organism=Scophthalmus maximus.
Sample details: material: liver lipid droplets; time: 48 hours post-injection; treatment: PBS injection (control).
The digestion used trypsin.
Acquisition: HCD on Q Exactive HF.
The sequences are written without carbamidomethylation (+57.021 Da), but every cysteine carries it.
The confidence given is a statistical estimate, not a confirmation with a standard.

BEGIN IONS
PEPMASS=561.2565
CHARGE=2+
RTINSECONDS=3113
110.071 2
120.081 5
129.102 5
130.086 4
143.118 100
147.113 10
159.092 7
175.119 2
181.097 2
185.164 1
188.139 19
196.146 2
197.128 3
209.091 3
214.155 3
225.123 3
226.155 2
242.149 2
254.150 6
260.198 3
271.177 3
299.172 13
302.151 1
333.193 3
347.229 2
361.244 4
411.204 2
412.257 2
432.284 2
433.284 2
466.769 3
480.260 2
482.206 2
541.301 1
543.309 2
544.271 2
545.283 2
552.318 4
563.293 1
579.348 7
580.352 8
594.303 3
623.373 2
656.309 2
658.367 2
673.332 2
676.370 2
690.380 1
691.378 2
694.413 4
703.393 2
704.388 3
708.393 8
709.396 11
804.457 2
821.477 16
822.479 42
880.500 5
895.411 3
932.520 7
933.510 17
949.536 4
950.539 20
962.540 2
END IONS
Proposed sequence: EPDWNFWK
Probability correct: 0.90
Close rivals: none
Calculated monoisotopic mass: 1120.4978 Da
Mass error: +0.6 ppm
Share of listed intensity explained: 11%
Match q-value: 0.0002
Protein: Glutathione peroxidase (gpx7, A0A2U9C1H5)
Protein positions: 137-144
Species: Scophthalmus maximus
Neutral mass: 1120.498 Da
Residues whose order the peaks leave open: E1-P2, D3-W4
Peak identities: {"y1": 147.11, "y2": 333.19, "y3": 480.26, "y4": 594.30, "y6": 895.41, "y1-H2O": 129.10, "y1-NH3": 130.09, "b2-H2O": 209.09, "Imm-F": 120.08, "Imm-W": 159.09}